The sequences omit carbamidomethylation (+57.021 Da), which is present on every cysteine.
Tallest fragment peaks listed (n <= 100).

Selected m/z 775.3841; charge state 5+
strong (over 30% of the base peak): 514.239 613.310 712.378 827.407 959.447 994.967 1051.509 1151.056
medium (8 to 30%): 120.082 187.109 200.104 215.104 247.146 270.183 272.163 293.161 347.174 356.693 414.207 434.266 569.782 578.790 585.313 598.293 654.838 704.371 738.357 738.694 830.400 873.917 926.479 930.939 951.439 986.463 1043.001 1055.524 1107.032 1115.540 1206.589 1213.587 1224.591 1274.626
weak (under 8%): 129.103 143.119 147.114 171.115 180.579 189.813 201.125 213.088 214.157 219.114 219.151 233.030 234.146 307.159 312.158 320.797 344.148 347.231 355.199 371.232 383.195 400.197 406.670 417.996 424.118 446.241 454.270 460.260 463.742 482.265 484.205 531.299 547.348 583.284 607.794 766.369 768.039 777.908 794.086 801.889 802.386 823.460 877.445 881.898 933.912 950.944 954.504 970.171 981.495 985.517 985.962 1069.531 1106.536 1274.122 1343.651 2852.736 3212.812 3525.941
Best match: RQDNVVDVETGIVFAQLAGNSGASTHHDMFELSLSK
Est. probability: 99%
Formula: C166H262N48O57S
Calculated mass: 3871.8799 Da
Cleavages seen: 31 of 35
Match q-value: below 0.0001
Residues the ladder does not order: R1-D3, S24-T25, F30-E31
Annotated peaks: 120.082 immonium F | 129.103 y1-H2O | 143.119 internal-GI-CO | 147.114 y1 | 171.115 internal-GI | 187.109 internal-VD-CO | 200.104 internal-AQ | 201.125 internal-LS | 215.104 internal-VD | 219.114 internal-FA | 219.151 internal-VF-CO | 234.146 y2 | 247.146 internal-VF | 270.183 internal-GIV | 272.163 internal-TGI | 307.159 b5²⁺ | 344.148 internal-DVE | 347.174 internal-FAQ | 347.231 y3 | 356.693 b6²⁺ | 371.232 internal-TGIV | 400.197 b3 | 414.207 b7²⁺ | 434.266 y4 | 446.241 internal-VFAQ | 460.260 internal-FAQL | 463.742 b8²⁺ | 514.239 b4 | 547.348 y5 | 569.782 b10-H2O²⁺ | 578.790 b10²⁺ | 585.313 a5 | 598.293 b11-H2O²⁺ | 613.310 b5 | 654.838 b12-H2O²⁺ | 704.371 b13-H2O²⁺ | 712.378 b6 | 766.369 y13²⁺ | 777.908 b14-H2O²⁺ | 801.889 y14²⁺ | 802.386 y14²⁺ isotope | 823.460 y7 | 827.407 b7 | 830.400 y15²⁺ | 873.917 y16²⁺ | 877.445 b16-H2O²⁺ | 926.479 b8 | 930.939 y17²⁺ | 950.944 y18-NH3²⁺ | 951.439 y18-NH3²⁺ isotope | 954.504 y8 | 959.447 y18²⁺ | 985.962 y19-H2O²⁺ | 986.463 y19-NH3²⁺ | 994.967 y19²⁺ | 1043.001 y20-NH3²⁺ | 1051.509 y20²⁺ | 1055.524 b9 | 1069.531 y9 | 1106.536 y21-H2O²⁺ | 1107.032 y21-NH3²⁺ | 1115.540 y21²⁺ | 1151.056 y22²⁺ | 1206.589 y10 | 1213.587 b11 | 1224.591 y23²⁺ | 1274.122 y24²⁺ | 1274.626 y24²⁺ isotope | 1343.651 y11

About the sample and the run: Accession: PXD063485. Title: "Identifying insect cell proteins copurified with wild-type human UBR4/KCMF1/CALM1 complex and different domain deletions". Sample organism: Trichoplusia ni. Experimental condition: strain: High Five cells; material: purified recombinant human UBR4/KCMF1/CALM1 complex with copurified insect proteins; extract: HisTrap affinity and size-exclusion purification. enzyme=trypsin. Data were collected with HCD fragmentation on Orbitrap Exploris 480.